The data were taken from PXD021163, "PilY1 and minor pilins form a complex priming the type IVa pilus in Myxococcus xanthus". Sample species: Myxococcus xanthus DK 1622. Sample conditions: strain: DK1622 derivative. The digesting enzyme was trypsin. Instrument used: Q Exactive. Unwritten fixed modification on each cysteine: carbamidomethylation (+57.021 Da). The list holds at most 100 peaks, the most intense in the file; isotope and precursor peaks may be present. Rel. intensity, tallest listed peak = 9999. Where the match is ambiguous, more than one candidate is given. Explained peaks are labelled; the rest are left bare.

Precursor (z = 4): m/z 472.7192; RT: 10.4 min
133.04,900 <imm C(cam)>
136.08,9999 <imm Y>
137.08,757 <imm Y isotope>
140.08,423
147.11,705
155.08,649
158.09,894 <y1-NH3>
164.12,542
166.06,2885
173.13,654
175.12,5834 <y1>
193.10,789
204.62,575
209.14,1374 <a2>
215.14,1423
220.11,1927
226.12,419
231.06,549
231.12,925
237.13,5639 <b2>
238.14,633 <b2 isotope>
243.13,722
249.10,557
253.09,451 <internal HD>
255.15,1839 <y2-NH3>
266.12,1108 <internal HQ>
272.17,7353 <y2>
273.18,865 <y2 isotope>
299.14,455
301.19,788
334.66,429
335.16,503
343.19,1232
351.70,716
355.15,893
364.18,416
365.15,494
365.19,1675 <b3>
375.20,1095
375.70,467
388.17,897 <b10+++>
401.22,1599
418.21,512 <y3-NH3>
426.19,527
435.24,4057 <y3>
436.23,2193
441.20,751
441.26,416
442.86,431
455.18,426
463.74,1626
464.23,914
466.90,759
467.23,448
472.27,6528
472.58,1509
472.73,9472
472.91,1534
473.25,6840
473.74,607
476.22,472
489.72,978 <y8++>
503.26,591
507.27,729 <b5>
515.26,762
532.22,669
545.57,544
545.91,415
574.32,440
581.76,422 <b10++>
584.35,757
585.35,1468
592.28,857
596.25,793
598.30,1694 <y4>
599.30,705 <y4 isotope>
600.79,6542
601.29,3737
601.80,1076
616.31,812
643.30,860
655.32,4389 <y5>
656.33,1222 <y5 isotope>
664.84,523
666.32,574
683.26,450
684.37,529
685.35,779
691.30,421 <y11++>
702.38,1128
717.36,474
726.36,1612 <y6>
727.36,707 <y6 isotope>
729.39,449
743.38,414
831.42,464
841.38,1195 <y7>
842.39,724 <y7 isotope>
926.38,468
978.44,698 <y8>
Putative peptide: VHQAACDKHDAGYYPR
Certainty: 99%
Could also be: n/a
PTMs: only the fixed ones | Monoisotopic mass: 1886.8482 Da | Error: -0.3 ppm | Matched intensity: 42% | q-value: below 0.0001 | Protein match: coproporphyrinogen oxidase (hemF, Q1CXJ4) | Protein positions: 146-161 | Order not fixed by the main ion series: V1-H2, C6-K8